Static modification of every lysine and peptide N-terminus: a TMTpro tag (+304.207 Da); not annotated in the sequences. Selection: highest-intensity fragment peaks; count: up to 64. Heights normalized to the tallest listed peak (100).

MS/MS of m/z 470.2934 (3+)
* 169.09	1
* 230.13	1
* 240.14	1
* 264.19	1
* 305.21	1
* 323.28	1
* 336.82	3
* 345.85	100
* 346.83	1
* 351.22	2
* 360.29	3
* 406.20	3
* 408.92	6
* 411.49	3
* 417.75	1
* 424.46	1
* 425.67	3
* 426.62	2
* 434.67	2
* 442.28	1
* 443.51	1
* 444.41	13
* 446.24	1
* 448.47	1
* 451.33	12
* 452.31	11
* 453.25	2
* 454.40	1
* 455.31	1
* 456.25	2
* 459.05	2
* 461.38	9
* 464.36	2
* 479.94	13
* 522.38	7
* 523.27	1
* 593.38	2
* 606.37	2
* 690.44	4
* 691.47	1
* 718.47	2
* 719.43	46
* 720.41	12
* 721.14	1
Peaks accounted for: y1 at 451.33, y2 at 522.38, y3 at 593.38, y4 at 690.44, y4++ at 345.85, b4 at 719.43, b4++ at 360.29, b5++ at 408.92, b6++ at 444.41, b7++ at 479.94, b4-H2O++ at 351.22, p-H2O+++ at 464.36, y2 13C at 523.27, y4 13C at 691.47, b4 13C at 720.41
Rank 1: VDSIPAAK
P(correct): 99%
Modified residues: only the fixed ones; Share of listed intensity explained: 78%; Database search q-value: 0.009; Protein match: Large ribosomal subunit protein eL20 (RpL18A, P41093); Protein positions: 129-136; Measured neutral mass: 1407.858 Da; Stretches of unproven order: V1-I4

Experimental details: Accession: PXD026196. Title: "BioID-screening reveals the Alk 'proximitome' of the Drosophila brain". The origin of the sample is Drosophila melanogaster. Conditions of this sample: material: larval brain; extract: streptavidin pull-down of biotinylated proteins. The enzyme used for digestion was trypsin. MS instrument: Orbitrap Fusion Lumos | fragmentation: CID. Fragment m/z values are accurate only to about 0.5.